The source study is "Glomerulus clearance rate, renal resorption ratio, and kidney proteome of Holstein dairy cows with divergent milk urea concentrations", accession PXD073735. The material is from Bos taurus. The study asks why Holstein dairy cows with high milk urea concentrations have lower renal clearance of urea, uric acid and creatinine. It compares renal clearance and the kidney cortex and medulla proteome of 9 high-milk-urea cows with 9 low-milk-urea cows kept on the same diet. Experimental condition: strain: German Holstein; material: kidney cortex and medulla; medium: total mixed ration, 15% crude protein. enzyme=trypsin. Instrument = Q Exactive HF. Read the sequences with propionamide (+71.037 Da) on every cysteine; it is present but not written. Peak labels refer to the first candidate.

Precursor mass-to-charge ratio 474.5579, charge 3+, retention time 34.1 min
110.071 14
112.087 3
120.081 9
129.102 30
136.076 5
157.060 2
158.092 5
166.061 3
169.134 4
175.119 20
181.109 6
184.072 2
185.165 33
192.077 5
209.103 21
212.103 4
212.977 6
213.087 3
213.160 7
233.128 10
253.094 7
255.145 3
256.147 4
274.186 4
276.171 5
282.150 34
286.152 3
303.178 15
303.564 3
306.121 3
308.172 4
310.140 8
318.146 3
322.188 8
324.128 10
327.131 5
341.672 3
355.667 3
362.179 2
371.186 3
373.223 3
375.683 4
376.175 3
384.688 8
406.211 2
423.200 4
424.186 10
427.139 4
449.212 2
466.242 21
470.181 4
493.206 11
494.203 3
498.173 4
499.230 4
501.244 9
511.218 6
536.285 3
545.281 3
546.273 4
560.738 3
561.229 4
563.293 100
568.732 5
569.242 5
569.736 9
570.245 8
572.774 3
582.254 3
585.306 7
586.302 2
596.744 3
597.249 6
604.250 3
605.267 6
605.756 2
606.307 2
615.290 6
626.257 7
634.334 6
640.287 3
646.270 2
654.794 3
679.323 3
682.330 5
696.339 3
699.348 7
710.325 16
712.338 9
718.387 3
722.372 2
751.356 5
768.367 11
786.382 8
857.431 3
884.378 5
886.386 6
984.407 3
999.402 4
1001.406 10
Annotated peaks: no ion series assigned
Proposed sequence: no reliable match
Precursor neutral mass: 1420.652 Da